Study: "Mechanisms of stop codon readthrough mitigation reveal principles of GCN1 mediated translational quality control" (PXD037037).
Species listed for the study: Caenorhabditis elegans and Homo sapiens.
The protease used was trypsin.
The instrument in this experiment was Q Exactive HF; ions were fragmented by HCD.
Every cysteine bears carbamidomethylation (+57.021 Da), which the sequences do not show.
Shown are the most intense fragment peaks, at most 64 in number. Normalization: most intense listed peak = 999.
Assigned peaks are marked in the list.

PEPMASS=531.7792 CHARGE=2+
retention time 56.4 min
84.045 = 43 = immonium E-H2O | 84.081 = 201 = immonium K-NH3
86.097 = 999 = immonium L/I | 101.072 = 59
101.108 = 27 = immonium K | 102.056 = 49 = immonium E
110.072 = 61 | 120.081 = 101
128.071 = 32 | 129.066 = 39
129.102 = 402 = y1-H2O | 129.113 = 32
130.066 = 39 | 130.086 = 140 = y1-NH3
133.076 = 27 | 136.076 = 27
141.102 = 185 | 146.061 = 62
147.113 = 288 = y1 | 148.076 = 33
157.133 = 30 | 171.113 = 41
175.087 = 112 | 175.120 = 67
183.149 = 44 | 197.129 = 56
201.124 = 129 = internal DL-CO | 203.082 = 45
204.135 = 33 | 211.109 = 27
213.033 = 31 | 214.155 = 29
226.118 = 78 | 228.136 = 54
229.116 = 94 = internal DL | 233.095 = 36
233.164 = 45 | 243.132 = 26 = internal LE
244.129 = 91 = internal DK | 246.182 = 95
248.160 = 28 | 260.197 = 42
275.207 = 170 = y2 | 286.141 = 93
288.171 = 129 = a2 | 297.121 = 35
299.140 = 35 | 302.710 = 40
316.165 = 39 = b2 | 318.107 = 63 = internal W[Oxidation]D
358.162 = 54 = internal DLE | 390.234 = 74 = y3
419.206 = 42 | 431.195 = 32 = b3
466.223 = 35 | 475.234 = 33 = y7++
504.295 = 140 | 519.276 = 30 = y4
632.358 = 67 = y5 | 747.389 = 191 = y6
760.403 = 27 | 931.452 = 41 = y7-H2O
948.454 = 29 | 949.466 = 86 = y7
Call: IW[Oxidation]DLEDKK (favoured, 80%); else LW[Oxidation]DLEDKK (outside chance, 10%)
Measured neutral mass: 1061.544 Da